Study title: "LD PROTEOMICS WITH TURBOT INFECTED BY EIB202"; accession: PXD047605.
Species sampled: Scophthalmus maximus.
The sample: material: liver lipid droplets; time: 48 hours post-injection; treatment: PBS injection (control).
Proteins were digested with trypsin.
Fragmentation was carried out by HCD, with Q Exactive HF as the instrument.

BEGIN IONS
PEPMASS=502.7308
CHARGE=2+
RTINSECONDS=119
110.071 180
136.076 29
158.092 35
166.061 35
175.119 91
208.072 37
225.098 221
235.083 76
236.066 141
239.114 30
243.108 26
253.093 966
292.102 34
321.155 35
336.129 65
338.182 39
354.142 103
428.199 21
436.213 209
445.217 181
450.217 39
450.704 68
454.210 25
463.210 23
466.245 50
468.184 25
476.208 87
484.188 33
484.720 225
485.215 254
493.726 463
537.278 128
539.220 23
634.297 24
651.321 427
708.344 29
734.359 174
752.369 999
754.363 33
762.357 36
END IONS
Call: DHTNAQYR
ID confidence: confident
Precursor mass error: -0.1 ppm | Matched intensity: 80%
Peak assignments: 752.369 -> y6, 253.093 -> b2, 493.726 -> parent-H2O 2+, 651.321 -> y5, 225.098 -> a2, 436.213 -> y7-H2O 2+, 445.217 -> y7 2+, 110.071 -> Imm-H, 734.359 -> y6-H2O, 537.278 -> y4, 354.142 -> b3, 175.119 -> y1, 235.083 -> b2-H2O, 336.129 -> b3-H2O, 466.245 -> y3, 338.182 -> y2, 321.155 -> y2-NH3, 158.092 -> y1-NH3, 239.114 -> internal HT, 136.076 -> Imm-Y, 468.184 -> b4, 634.297 -> y5-NH3, 539.220 -> b5